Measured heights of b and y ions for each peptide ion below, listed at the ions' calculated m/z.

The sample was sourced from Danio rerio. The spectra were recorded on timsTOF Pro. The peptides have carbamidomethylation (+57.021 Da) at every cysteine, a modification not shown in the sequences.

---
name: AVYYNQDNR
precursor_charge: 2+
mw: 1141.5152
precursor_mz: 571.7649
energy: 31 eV
mass_to_charge: [334.176, 404.189, 532.247, 646.290, 809.354, 972.417]
rel_int: [45, 34, 76, 77, 61, 100]
annotation: ["b3", "y3", "y4", "y5", "y6", "y7"]

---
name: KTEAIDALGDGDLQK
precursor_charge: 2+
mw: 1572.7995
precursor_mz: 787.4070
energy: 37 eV
mass_to_charge: [230.150, 275.171, 359.193, 388.255, 430.230, 503.282, 543.314, 560.304, 658.341, 675.331, 729.378, 732.352, 842.462, 845.436, 899.483, 916.473, 1014.510, 1031.500, 1144.584, 1186.559, 1215.622, 1299.643, 1344.664, 1445.712]
rel_int: [46, 75, 51, 96, 34, 63, 71, 81, 79, 29, 99, 44, 32, 100, 31, 57, 16, 99, 13, 35, 40, 41, 16, 16]
annotation: ["b2", "y2", "b3", "y3", "b4", "y4", "b5", "y5", "b6", "y6", "b7", "y7", "b8", "y8", "b9", "y9", "b10", "y10", "y11", "b12", "y12", "b13", "y13", "y14"]

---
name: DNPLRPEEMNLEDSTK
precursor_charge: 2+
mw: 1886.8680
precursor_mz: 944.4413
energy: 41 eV
mass_to_charge: [335.193, 450.219, 579.262, 596.315, 822.410, 937.430, 1066.472, 1082.494]
rel_int: [84, 69, 19, 100, 22, 72, 74, 40]
annotation: ["y3", "y4", "y5", "b5", "b7", "y8", "y9", "b9"]

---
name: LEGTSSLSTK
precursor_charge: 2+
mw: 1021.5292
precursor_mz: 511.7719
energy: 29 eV
mass_to_charge: [243.134, 248.160, 300.155, 335.193, 401.203, 448.277, 488.235, 535.309, 575.267, 622.341, 688.351, 723.388, 780.410, 909.452]
rel_int: [13, 7, 9, 19, 6, 20, 2, 11, 4, 1, 1, 3, 100, 7]
annotation: ["b2", "y2", "b3", "y3", "b4", "y4", "b5", "y5", "b6", "y6", "b7", "y7", "y8", "y9"]

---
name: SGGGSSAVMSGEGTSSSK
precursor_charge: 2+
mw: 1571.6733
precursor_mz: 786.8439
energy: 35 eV
mass_to_charge: [202.082, 259.104, 321.177, 346.136, 408.209, 433.168, 504.205, 509.257, 566.278, 603.273, 695.321, 734.314, 752.342, 821.346, 839.374, 970.415, 1069.483, 1140.520, 1227.552, 1371.606]
rel_int: [100, 86, 44, 35, 41, 39, 41, 58, 58, 42, 34, 37, 14, 31, 83, 72, 13, 13, 13, 25]
annotation: ["b3", "b4", "y3", "b5", "y4", "b6", "b7", "y5", "y6", "b8", "y7", "b9", "y8", "b10", "y9", "y10", "y11", "y12", "y13", "y15"]

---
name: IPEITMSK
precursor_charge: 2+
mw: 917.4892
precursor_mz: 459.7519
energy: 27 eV
mass_to_charge: [211.144, 234.145, 340.187, 365.185, 453.271, 466.233, 554.318, 579.317, 685.359, 708.360, 772.391, 805.412]
rel_int: [2, 14, 28, 30, 3, 68, 3, 75, 1, 87, 1, 100]
annotation: ["b2", "y2", "b3", "y3", "b4", "y4", "b5", "y5", "b6", "y6", "b7", "y7"]

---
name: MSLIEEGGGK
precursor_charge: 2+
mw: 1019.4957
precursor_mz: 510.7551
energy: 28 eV
mass_to_charge: [261.156, 318.177, 332.164, 447.220, 576.262, 689.346, 703.333, 802.430, 889.463]
rel_int: [6, 37, 25, 68, 100, 65, 10, 44, 46]
annotation: ["y3", "y4", "b3", "y5", "y6", "y7", "b6", "y8", "y9"]

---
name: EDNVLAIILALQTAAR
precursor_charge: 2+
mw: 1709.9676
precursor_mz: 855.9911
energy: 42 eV
mass_to_charge: [245.077, 246.156, 317.193, 359.120, 418.241, 458.188, 546.299, 571.272, 642.309, 659.383, 730.421, 755.393, 843.505, 868.477, 956.589, 981.562, 1052.599, 1069.673, 1140.710, 1253.794, 1352.862]
rel_int: [14, 15, 27, 100, 41, 92, 23, 27, 23, 10, 30, 20, 14, 18, 20, 6, 15, 20, 5, 3, 7]
annotation: ["b2", "y2", "y3", "b3", "y4", "b4", "y5", "b5", "b6", "y6", "y7", "b7", "y8", "b8", "y9", "b9", "b10", "y10", "y11", "y12", "y13"]

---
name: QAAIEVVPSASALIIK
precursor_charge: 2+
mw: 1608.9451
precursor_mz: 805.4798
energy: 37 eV
mass_to_charge: [260.197, 271.140, 373.281, 384.224, 486.365, 513.267, 557.402, 612.335, 644.434, 711.404, 715.471, 802.503, 899.556, 998.624, 1097.693, 1226.735]
rel_int: [23, 48, 28, 41, 10, 57, 19, 89, 22, 52, 10, 7, 100, 49, 23, 7]
annotation: ["y2", "b3", "y3", "b4", "y4", "b5", "y5", "b6", "y6", "b7", "y7", "y8", "y9", "y10", "y11", "y12"]

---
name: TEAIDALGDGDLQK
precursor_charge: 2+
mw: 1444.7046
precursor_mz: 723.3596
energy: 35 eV
mass_to_charge: [231.098, 302.135, 388.255, 415.219, 503.282, 530.246, 560.304, 601.283, 675.331, 714.367, 732.352, 771.388, 845.436, 916.473, 1031.500, 1144.584, 1215.622, 1344.664]
rel_int: [39, 34, 32, 32, 9, 49, 50, 21, 24, 12, 100, 10, 32, 30, 62, 8, 38, 16]
annotation: ["b2", "b3", "y3", "b4", "y4", "b5", "y5", "b6", "y6", "b7", "y7", "b8", "y8", "y9", "y10", "y11", "y12", "y13"]

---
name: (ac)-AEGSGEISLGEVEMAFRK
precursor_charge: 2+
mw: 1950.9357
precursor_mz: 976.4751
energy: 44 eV
mass_to_charge: [243.098, 300.119, 303.214, 387.151, 444.173, 450.282, 521.319, 573.215, 652.360, 686.299, 773.331, 781.403, 880.471, 943.437, 1009.514, 1066.535, 1072.479, 1179.619, 1266.651, 1379.735, 1508.778]
rel_int: [38, 29, 17, 30, 16, 21, 13, 100, 16, 28, 25, 15, 34, 10, 15, 37, 13, 3, 20, 3, 4]
annotation: ["b2", "b3", "y2", "b4", "b5", "y3", "y4", "b6", "y5", "b7", "b8", "y6", "y7", "b10", "y8", "y9", "b11", "y10", "y11", "y12", "y13"]

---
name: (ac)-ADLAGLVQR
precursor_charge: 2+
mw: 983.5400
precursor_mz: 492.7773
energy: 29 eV
mass_to_charge: [229.082, 303.178, 342.166, 402.246, 413.203, 470.225, 515.330, 572.352, 583.309, 643.389, 682.377, 756.473, 871.500]
rel_int: [1, 4, 6, 5, 7, 4, 8, 100, 4, 53, 5, 6, 7]
annotation: ["b2", "y2", "b3", "y3", "b4", "b5", "y4", "y5", "b6", "y6", "b7", "y7", "y8"]